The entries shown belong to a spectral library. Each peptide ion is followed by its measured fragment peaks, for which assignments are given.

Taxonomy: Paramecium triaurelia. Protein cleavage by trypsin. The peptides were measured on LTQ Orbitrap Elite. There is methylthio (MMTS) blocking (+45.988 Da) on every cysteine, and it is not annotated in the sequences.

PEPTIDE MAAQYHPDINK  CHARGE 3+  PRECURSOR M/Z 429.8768
101.073 ... 11, 104.052 ... 57 "imm. M", 110.071 ... 22 "imm. H", 115.086 ... 8 "int AA-CO", 120.080 ... 3, 129.098 ... 39, 130.075 ... 32, 136.075 ... 7 "imm. Y",
143.081 ... 11 "int AA", 147.111 ... 31 "y1+", 149.047 ... 8, 158.061 ... 5, 171.077 ... 5, 175.090 ... 54 "a2+", 183.076 ... 8, 187.116 ... 10,
197.123 ... 10, 200.102 ... 24 "int AQ", 203.085 ... 25 "b2+", 209.072 ... 3, 213.094 ... 7, 215.105 ... 8, 226.116 ... 14, 244.123 ... 8,
246.172 ... 6, 261.155 ... 22 "y2+", 271.140 ... 17 "int AAQ", 273.132 ... 7 "int YH-CO", 284.130 ... 4, 293.665 ... 10 "y5++", 298.158 ... 3, 301.129 ... 11 "int YH",
310.181 ... 8, 313.655 ... 6, 326.171 ... 5 "int PDI", 339.156 ... 3, 341.020 ... 33, 348.206 ... 3, 357.213 ... 5 "y3-NH3+", 359.028 ... 58,
362.193 ... 9 "y6++", 366.213 ... 8, 374.238 ... 17 "y3+", 377.211 ... 3, 379.227 ... 8, 385.185 ... 3, 387.198 ... 4, 389.727 ... 4,
398.728 ... 7, 406.209 ... 3, 412.158 ... 4, 413.874 ... 14, 423.229 ... 19, 433.692 ... 3, 434.201 ... 6 "int AAQY", 440.211 ... 8 "int PDIN",
443.725 ... 12 "y7++", 456.297 ... 12, 472.231 ... 9, 478.254 ... 3, 479.764 ... 5, 482.222 ... 4, 489.263 ... 9 "y4+", 499.241 ... 33 "y8-NH3++",
500.219 ... 11, 506.782 ... 4, 507.754 ... 14 "y8++", 513.223 ... 3, 525.751 ... 9, 535.290 ... 5, 543.281 ... 92, 547.300 ... 4,
551.280 ... 4, 561.275 ... 4, 569.291 ... 11 "y5-NH3+", 571.263 ... 20 "b10++", 578.791 ... 80 "y10++", 583.786 ... 5, 586.320 ... 100 "y5+", 608.345 ... 4,
626.299 ... 3, 644.399 ... 21, 705.368 ... 11 "y6-H2O+", 712.303 ... 8, 721.423 ... 5, 723.379 ... 30 "y6+", 731.430 ... 17, 747.399 ... 4,
783.343 ... 11, 797.398 ... 3, 825.391 ... 7, 851.387 ... 5, 868.424 ... 9 "y7-H2O+", 886.442 ... 34 "y7+", 896.429 ... 11, 939.428 ... 9,
997.482 ... 5 "y8-NH3+", 1010.466 ... 13, 1014.503 ... 7 "y8+", 1028.496 ... 3
Confidence: 99%